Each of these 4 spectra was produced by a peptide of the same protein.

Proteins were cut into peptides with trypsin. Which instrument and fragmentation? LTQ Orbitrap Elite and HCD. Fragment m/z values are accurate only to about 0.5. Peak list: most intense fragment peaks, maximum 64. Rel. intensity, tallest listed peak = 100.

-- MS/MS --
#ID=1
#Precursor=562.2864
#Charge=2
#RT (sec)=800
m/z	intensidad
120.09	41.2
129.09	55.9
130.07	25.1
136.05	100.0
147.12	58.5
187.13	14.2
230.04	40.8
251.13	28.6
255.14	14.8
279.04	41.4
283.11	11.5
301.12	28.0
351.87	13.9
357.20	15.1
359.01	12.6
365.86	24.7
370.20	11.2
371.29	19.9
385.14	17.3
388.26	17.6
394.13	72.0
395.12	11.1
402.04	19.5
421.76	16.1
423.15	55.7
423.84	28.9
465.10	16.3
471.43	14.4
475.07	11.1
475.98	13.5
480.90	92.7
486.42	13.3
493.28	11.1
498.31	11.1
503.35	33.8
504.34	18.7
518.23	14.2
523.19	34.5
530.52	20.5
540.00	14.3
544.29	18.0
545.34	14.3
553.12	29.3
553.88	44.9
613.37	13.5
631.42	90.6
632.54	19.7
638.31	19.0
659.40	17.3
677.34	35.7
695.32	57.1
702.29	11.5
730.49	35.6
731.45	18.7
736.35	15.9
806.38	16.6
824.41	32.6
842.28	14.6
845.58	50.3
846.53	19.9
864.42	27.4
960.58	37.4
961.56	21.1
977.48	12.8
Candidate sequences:
* YDDVKDQIK - 99%
Peak labels: 480.90 (y8(2+)) | 631.42 (y5) | 394.13 (b3) | 147.12 (y1) | 129.09 (y1-18) | 423.15 (y7(2+)) | 845.58 (y7) | 279.04 (b2) | 960.58 (y8) | 730.49 (y6) | 503.35 (y4) | 251.13 (a2) | 864.42 (b7) | 365.86 (y6(2+)) | 961.56 (y8+i) | 846.53 (y7+i) | 371.29 (y3-17) | 632.54 (y5+i) | 731.45 (y6+i) | 388.26 (y3) | 736.35 (b6) | 613.37 (y5-18) | 977.48 (b8) | 370.20 (y3-18) | 493.28 (b4) | 395.12 (b3+i)

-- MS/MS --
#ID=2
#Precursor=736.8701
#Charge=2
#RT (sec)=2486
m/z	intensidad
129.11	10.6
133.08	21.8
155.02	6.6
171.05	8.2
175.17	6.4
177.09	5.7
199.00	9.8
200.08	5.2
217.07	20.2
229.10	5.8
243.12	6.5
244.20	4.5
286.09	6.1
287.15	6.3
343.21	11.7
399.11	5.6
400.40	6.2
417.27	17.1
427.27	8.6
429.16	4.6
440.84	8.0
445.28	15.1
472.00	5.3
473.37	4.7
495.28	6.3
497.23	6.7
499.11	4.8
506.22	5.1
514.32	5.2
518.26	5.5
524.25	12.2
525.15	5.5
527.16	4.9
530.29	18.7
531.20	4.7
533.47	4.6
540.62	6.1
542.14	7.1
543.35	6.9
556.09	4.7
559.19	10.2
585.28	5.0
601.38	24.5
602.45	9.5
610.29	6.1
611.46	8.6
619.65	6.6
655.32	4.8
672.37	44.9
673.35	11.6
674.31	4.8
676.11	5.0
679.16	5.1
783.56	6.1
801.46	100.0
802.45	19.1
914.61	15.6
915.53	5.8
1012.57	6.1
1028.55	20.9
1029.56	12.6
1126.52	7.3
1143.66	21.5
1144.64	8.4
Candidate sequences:
* TDLDNIEAAINQR - 99%
Peak labels: 801.46 (y7) | 672.37 (y6) | 601.38 (y5) | 1143.66 (y10) | 1028.55 (y9) | 217.07 (b2) | 802.45 (y7+i) | 530.29 (y4) | 417.27 (y3) | 914.61 (y8) | 445.28 (b4) | 1029.56 (y9+i) | 673.35 (y6+i) | 559.19 (b5) | 199.00 (b2-18) | 602.45 (y5+i) | 427.27 (b4-18) | 1144.64 (y10+i) | 1126.52 (y10-17) | 175.17 (y1) | 286.09 (y2-17)

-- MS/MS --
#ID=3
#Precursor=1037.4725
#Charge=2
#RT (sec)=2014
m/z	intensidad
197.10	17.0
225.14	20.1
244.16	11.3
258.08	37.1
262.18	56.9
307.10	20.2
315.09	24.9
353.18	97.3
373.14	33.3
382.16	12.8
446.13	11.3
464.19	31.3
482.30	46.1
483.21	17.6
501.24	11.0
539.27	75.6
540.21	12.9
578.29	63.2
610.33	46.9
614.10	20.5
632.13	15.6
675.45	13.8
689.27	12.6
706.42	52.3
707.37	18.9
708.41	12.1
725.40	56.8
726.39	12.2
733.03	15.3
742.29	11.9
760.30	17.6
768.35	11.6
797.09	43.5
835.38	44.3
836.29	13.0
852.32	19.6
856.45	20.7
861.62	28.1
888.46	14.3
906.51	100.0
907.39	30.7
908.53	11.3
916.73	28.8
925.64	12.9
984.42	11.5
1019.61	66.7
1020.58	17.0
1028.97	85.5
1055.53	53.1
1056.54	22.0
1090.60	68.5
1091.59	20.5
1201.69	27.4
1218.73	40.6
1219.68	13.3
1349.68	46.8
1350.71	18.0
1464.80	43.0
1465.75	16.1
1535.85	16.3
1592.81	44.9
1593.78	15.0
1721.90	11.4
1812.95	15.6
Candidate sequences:
* (-17.03)-QIQEGADMQALAEKNSDDK - 99%
Peak labels: 906.51 (y8) | 353.18 (b3) | 539.27 (b5) | 1090.60 (y10) | 1019.61 (y9) | 578.29 (y5) | 262.18 (y2) | 725.40 (b7) | 1055.53 (b10) | 706.42 (y6) | 610.33 (b6) | 1349.68 (y12) | 482.30 (b4) | 1592.81 (y15) | 835.38 (y7) | 797.09 (y15(2+)) | 1464.80 (y13) | 1218.73 (y11) | 464.19 (y4) | 907.39 (y8+i) | 916.73 (y17-18(2+)) | 861.62 (y16(2+)) | 1201.69 (y11-17) | 1056.54 (b10+i) | 856.45 (b8) | 1091.59 (y10+i) | 225.14 (b2) | 483.21 (b4+i) | 197.10 (a2) | 1020.58 (y9+i) | 1535.85 (y14) | 1465.75 (y13+i) | 1812.95 (b17) | 733.03 (y13(2+)) | 888.46 (y8-18) | 675.45 (y12(2+)) | 1219.68 (y11+i) | 836.29 (y7+i) | 925.64 (y17(2+)) | 540.21 (b5+i) | 726.39 (b7+i) | 768.35 (y14(2+)) | 984.42 (b9) | 1721.90 (y16) | 244.16 (y2-18)

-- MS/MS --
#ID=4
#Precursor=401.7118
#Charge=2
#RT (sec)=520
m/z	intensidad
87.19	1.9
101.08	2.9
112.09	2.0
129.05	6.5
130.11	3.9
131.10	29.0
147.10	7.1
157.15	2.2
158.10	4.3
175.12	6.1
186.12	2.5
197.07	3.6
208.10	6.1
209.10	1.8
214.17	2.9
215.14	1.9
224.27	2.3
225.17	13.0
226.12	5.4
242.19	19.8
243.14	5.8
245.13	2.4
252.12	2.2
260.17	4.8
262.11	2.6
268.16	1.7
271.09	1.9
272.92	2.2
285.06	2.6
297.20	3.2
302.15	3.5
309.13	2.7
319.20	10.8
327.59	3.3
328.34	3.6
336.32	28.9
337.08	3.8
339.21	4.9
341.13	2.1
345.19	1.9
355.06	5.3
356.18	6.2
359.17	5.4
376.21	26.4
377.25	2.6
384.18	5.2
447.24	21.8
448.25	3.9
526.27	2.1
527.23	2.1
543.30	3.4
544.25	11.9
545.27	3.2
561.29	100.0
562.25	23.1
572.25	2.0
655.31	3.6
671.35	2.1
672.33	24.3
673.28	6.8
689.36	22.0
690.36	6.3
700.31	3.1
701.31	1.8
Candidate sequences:
* IQNAGGSR - 99%
Peak labels: 561.29 (y6) | 336.32 (y7-18(2+)) | 376.21 (y4) | 672.33 (y7-17) | 562.25 (y6+i) | 689.36 (y7) | 447.24 (y5) | 242.19 (b2) | 225.17 (b2-17) | 544.25 (y6-17) | 319.20 (y3) | 673.28 (y7-17+i) | 690.36 (y7+i) | 356.18 (b3) | 175.12 (y1) | 359.17 (y4-17) | 339.21 (b3-17) | 158.10 (y1-17) | 448.25 (y5+i) | 302.15 (y3-17) | 543.30 (y6-18) | 545.27 (y6-17+i) | 214.17 (a2) | 377.25 (y4+i) | 262.11 (y2) | 245.13 (y2-17) | 157.15 (y1-18) | 671.35 (y7-18)

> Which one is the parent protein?
peptidylprolyl isomerase (Ccel_3089, B8I055, Ruminiclostridium cellulolyticum).

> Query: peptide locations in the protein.
TDLDNIEAAINQR (121-133), IQNAGGSR (134-141), QIQEGADMQALAEKNSDDK (237-255), YDDVKDQIK (313-321).

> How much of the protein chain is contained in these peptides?
Coverage 13% (49/363 residues).